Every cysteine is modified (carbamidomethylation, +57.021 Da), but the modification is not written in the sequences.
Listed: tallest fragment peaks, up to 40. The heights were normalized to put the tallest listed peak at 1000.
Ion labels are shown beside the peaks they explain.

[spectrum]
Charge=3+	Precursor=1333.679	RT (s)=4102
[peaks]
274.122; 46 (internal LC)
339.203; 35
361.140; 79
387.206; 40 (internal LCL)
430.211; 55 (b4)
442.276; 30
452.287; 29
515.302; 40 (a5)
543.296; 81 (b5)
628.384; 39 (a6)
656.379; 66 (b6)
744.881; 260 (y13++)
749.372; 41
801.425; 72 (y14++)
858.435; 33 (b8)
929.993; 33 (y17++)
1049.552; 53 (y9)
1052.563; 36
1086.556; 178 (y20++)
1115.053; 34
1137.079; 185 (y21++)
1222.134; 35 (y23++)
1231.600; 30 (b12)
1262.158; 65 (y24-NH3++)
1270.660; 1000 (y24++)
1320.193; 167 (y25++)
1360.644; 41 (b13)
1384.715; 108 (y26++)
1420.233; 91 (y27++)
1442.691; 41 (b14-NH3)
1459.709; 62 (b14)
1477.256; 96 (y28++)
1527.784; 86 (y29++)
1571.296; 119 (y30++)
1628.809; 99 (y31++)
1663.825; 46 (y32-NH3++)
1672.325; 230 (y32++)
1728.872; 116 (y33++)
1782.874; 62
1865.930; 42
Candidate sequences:
1. GVLCLLSDSTNAEVPGITPSEASVIPNLDRVFSQAEGR | 90%
Mods: only the fixed ones
Calculated mass: 3998.0055 Da
Share of listed intensity explained: 90%
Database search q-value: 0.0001
Protein match: Ribonuclease J (rnj, P54123)
Neutral mass: 3998.015 Da

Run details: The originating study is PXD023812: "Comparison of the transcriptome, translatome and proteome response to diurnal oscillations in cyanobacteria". Sample from Synechocystis sp. PCC 6803 substr. GT-I. Peptides were generated by digestion with trypsin. Instrument used: Q Exactive HF. Fragmentation used: HCD.